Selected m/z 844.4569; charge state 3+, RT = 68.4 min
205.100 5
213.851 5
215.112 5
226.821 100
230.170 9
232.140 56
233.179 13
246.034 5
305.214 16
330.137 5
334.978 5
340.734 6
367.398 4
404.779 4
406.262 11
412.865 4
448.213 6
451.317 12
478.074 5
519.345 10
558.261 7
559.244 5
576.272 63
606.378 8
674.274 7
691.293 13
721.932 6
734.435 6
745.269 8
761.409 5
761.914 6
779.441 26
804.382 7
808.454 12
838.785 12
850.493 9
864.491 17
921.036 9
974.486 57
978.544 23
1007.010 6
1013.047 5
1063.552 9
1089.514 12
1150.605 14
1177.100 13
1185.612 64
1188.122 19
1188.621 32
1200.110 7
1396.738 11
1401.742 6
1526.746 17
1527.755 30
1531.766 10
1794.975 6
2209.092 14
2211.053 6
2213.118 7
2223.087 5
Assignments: 232.140 -> y2 +GR; 448.213 -> y4 +TD; 576.272 -> y5 +Q; 691.293 -> y6 +D; 804.382 -> y7 +I; 974.486 -> y9 +GL; 1089.514 -> y10 +D; 761.409 -> y11^2 +K[+304.2071]; 1007.010 -> y15^2; 1063.552 -> y16^2 +L; 406.262 -> b1 +[+304.2071]-T; 519.345 -> b2 +L; 606.378 -> b3 +S; 734.435 -> b4 +Q; 721.932 -> b7^2 +FEK[+304.2071]; 779.441 -> b8^2 +D; 864.491 -> b10^2 +GL; 921.036 -> b11^2 +I; 978.544 -> b12^2 +D; 1150.605 -> b15^2 +QTD; 215.112 -> y2-NH3; 330.137 -> y3-NH3; 558.261 -> y5-H2O; 559.244 -> y5-NH3; 674.274 -> y6-NH3; 838.785 -> p-NH3^3; 305.214 -> intact tag; 761.914 -> y11^2 13C
Peptide call: [+304.2071]-TLSQFEK[+304.2071]DGLIDQTDGR (firm, 99%)
PTMs: a TMTpro tag on the N-terminus and a TMTpro tag on K7; Molecular formula: C97[13C]14H181N25[15N]4O37; Calculated mass: 2530.3524 Da; Error: -1.4 ppm; Explained intensity: 48%; Source protein: Transcriptional regulatory protein (Bd2590, Q6MK24); Protein's organism: Bdellovibrio bacteriovorus; Observed mass: 2530.349 Da

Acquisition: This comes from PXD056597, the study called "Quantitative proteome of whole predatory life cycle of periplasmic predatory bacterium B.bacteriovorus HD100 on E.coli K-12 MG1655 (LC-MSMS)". The sample was sourced from Bdellovibrio bacteriovorus HD100. The sample: strain: HD100 and K-12 MG1655; material: cell pellet; genotype: wild type; medium: Ca/HEPES buffer. Proteins were digested with trypsin. The peptides were measured on Orbitrap Fusion Lumos.